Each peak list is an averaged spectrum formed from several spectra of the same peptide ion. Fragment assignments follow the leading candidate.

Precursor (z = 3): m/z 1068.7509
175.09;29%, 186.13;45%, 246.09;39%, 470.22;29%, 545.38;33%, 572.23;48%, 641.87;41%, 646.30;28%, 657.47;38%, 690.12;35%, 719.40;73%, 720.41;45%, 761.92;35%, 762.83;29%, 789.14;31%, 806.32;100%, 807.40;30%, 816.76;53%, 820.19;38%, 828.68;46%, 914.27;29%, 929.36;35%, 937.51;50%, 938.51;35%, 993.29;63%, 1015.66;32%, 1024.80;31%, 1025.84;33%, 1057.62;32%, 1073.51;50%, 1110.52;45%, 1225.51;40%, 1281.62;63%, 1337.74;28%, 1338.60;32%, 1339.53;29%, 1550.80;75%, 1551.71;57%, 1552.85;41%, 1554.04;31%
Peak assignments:
175.09: y1 +R
246.09: y2 +A
719.40: y6
806.32: y7 +S
937.51: y8 +M
1281.62: y12
1338.60: y13 +G
820.19: y16++ +DAN
914.27: y18++ +GM
993.29: y20++ +GT
186.13: b2 +NA
646.30: b7
807.40: y7 M+1
938.51: y8 M+1
1339.53: y13 M+1
Proposed sequence: NASNDGSEGM[+15.9949]LGAGTGMDANGGN[+0.9840]GN[+0.9840]MSSEEQAR
P(correct): 0.65
Other possibilities: NASNDGSEGMLGAGTGM[+15.9949]DANGGN[+0.9840]GN[+0.9840]MSSEEQAR (0.15); NASNDGSEGMLGAGTGM[+15.9949]DAN[+0.9840]GGN[+0.9840]GNMSSEEQAR (0.05); other (0.15)
The fragments leave the site open.
From protein: Peptidoglycan-associated lipoprotein (pal, P0A912)
Protein positions: 27-59

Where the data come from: Sample species: Escherichia coli. How were the ions fragmented? By HCD. Fragment tolerance: 0.5 m/z.